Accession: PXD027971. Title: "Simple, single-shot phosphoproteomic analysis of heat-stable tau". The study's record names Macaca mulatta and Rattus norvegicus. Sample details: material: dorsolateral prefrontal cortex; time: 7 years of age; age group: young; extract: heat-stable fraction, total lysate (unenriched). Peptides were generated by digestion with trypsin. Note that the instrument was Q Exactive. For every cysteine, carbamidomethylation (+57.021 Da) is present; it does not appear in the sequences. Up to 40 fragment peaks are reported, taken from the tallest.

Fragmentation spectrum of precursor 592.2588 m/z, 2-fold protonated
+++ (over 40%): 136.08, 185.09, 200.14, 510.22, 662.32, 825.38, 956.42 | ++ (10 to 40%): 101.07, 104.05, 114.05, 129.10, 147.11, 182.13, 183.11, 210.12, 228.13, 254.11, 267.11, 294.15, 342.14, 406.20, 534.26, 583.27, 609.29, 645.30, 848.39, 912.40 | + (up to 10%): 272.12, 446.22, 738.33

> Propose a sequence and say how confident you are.
1) [Acetyl]-AASSSEVSEM[Oxidation]K 99%

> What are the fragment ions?
mz,ion
147.11,y(1)
294.15,y(2)
510.22,y(4)
609.29,y(5)
738.33,y(6)
912.40,y(8)
114.05,b(1)
185.09,b(2)
272.12,b(3)
129.10,y(1)-H2O
446.22,y(4)-CH4SO
254.11,b(3)-H2O
104.05,imm M